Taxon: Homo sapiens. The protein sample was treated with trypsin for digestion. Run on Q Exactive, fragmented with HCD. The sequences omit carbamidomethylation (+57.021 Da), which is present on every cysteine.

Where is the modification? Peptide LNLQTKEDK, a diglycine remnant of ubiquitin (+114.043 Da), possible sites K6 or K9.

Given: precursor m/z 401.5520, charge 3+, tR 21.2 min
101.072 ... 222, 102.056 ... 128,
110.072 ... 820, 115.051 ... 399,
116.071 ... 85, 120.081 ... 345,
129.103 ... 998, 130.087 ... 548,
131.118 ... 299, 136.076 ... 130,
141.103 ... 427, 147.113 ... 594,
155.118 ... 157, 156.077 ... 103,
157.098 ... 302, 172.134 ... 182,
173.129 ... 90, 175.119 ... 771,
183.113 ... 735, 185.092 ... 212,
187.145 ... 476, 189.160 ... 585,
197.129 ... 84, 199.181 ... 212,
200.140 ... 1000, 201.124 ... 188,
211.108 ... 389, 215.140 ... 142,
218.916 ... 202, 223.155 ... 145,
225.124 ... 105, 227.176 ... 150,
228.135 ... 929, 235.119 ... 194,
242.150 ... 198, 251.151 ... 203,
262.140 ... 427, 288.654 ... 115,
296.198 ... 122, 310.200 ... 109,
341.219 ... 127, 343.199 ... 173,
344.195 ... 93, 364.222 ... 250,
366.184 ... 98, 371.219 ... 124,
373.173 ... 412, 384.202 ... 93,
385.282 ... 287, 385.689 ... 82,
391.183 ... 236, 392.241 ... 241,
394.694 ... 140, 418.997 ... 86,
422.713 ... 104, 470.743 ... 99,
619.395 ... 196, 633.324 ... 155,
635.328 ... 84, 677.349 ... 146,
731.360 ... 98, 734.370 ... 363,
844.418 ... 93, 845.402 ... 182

The peptide is LNLQTK(gg)EDK, with the modification on K6. Checked against y(1) at 147.113, y(2) at 262.140 and y(3) at 391.183: K6 fits, no fit for K9.

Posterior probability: 0.99
Peak labels: 200.140 is a(2), 129.103 is y(1)-H2O, 228.135 is b(2), 147.113 is y(1), 130.087 is y(1)-NH3, 262.140 is y(2), 373.173 is y(3)-H2O, 211.108 is b(2)-NH3, 734.370 is y(5), 391.183 is y(3), 101.072 is imm(Q), 845.402 is y(6)-NH3, 343.199 is internal LQT, 633.324 is y(4), 102.056 is imm(E), 341.219 is b(3), 422.713 is y(6)-H2O++, 844.418 is y(6)-H2O